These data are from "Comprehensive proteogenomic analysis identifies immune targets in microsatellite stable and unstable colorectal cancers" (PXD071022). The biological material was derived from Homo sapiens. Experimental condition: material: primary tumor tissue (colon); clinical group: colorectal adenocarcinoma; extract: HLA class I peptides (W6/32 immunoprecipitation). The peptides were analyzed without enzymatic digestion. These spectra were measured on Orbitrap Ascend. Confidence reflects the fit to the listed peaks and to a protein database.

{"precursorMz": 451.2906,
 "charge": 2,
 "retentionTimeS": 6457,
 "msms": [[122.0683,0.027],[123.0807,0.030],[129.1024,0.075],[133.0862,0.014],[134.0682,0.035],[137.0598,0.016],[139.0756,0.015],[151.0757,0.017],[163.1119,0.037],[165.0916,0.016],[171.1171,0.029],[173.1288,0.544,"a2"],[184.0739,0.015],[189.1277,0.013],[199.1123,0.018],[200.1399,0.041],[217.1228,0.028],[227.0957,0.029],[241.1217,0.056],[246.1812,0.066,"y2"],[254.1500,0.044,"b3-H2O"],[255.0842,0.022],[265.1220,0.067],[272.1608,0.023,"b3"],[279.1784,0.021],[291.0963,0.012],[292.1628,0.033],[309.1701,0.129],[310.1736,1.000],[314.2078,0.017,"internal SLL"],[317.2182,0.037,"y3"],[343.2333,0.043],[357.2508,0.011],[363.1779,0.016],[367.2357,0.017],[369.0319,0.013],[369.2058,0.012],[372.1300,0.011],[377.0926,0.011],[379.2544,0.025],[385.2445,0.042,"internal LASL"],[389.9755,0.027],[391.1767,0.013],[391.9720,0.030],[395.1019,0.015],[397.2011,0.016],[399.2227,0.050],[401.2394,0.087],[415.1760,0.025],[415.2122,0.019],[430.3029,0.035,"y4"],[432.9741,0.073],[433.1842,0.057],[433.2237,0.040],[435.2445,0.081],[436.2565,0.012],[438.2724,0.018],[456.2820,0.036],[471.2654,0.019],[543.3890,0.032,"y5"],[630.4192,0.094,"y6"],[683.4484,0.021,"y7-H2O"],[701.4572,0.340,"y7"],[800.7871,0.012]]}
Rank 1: SLASLLAKV
Estimated confidence: 99%
Alternatives: none in contention
Modified residues: none
Calculated monoisotopic mass: 900.5644 Da
Mass error: +2.5 ppm
Intensity explained: 33%
Bonds covered: 6 of 8
Protein's organism: Homo sapiens